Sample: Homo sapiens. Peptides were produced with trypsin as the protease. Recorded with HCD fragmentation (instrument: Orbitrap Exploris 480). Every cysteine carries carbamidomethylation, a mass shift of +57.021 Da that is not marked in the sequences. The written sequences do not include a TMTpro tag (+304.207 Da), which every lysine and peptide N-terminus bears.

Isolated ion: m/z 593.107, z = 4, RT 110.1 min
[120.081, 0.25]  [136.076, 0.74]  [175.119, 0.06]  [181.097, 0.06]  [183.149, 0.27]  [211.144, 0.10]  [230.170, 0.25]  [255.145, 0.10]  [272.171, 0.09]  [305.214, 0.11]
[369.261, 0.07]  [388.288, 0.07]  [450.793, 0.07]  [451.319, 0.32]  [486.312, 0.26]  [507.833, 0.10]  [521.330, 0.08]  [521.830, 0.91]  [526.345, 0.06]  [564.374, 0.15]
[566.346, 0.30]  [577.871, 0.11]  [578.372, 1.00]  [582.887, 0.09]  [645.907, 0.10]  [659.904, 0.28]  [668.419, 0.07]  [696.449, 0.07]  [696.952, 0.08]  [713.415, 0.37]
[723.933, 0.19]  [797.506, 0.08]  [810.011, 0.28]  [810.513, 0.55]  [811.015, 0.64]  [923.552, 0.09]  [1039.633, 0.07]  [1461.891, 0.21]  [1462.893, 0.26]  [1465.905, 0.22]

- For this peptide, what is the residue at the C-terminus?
  K (lysine).

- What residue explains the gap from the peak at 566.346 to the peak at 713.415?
  Delta = 147.069; match: phenylalanine (F) (residue mass 147.068).

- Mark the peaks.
  120.081 -> Imm-F | 136.076 -> Imm-Y | 183.149 -> int. PL-28 | 211.144 -> int. PL | 305.214 -> cleaved tag | 369.261 -> b1^2 | 450.793 -> b2^2 | 451.319 -> y1 | 486.312 -> b3^2 | 521.830 -> b4^2 | 566.346 -> y2 | 578.372 -> b5^2 | 659.904 -> b6^2 | 713.415 -> y3 | 723.933 -> b7^2 | 923.552 -> y5

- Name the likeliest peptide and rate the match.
  1) KYAALYQPLFDK	99%

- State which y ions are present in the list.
  y1, y2, y3 and y5.

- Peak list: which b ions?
  b1, b2, b3, b4, b5, b6 and b7.

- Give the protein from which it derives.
  Nucleosome assembly protein 1-like 4 (NAP1L4, Q99733), residues 94 to 105.